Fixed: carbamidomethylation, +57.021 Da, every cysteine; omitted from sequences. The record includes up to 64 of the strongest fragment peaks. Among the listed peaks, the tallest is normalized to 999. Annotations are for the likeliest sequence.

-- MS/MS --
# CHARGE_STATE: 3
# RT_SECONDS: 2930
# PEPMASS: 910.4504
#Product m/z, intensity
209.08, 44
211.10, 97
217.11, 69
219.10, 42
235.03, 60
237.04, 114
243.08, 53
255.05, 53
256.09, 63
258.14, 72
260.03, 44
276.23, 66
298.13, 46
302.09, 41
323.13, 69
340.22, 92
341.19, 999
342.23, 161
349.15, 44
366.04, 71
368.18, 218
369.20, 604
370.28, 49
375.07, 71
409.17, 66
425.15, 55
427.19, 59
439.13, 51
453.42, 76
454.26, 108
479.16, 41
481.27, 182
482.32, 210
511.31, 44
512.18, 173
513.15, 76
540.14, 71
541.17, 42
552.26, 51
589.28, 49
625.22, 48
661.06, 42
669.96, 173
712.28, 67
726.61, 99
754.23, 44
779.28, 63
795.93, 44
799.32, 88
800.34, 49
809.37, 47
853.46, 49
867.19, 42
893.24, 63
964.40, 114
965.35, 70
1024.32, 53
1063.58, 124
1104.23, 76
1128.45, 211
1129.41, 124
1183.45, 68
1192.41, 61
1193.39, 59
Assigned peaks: y4 (552.26); y5++ (341.19); y7++ (454.26); y8++ (512.18); y15++ (867.19); b2 (219.10); b3 (366.04); b6 (625.22)
Assignment: AFM[+15.9949]SATGTTLTHGLTNSDLLEYEIK
Reliability: highly likely, 95%
Mods: oxidation on M3; Molecular formula: C119H189N29O42S; Calculated mass: 2728.3266 Da; Explained intensity: 24%; Cleavages seen: 8 of 24; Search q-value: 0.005; Species: Bacillus subtilis; Stretches of unproven order: A1-F2, S4-T6, G7-L10, T11-S17, Y22-K25

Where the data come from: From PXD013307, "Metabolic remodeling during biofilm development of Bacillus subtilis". The sample derives from Bacillus subtilis subsp. subtilis NCIB 3610 = ATCC 6051 = DSM 10. Sample conditions: strain: NCIB 3610; material: pellicle biofilm cells; time: 32 h. Proteins were proteolysed with trypsin. Fragmentation was carried out by HCD. MS2 resolution: low (0.5 m/z tolerance).